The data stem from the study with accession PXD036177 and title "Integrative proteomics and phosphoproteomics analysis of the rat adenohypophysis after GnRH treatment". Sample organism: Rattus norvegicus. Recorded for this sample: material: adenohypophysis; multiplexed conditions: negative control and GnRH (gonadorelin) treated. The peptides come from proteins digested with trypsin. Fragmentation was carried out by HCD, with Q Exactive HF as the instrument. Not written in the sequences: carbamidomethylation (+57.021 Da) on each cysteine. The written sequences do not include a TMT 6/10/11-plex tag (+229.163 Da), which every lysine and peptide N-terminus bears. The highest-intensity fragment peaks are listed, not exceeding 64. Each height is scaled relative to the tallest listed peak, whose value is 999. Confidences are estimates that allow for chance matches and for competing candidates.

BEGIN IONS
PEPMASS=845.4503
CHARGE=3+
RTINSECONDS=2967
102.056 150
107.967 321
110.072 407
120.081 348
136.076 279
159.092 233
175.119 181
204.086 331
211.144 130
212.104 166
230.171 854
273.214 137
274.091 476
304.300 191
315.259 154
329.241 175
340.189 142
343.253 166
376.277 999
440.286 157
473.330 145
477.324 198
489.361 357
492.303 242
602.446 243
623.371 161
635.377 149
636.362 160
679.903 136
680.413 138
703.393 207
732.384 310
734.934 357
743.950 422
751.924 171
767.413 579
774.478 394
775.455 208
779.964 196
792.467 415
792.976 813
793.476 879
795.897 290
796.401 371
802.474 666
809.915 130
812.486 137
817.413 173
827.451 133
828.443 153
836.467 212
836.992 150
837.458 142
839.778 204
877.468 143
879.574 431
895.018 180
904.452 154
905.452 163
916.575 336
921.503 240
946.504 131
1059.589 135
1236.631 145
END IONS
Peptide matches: {"LAFSCIWEMNHNAEILK": "90%"}
Calculated monoisotopic mass: 2533.3227 Da; Matched intensity: 27%; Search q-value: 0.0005; Source protein: DIS3 homolog, exosome endoribonuclease and 3'-5' exoribonuclease (Dis3, F7EPZ4); Position in protein: 626-642; Species: Rattus norvegicus; Precursor neutral mass: 2533.329 Da
Peaks accounted for: 102.056: immonium E, 110.072: immonium H, 120.081: immonium F, 159.092: immonium W, 230.171: intact tag, 315.259: a(1), 343.253: b(1), 376.277: y(1), 489.361: y(2), 602.446: y(3), 839.778: prec-NH3+++, 916.575: y(6), 921.503: b(6), 1236.631: b(8)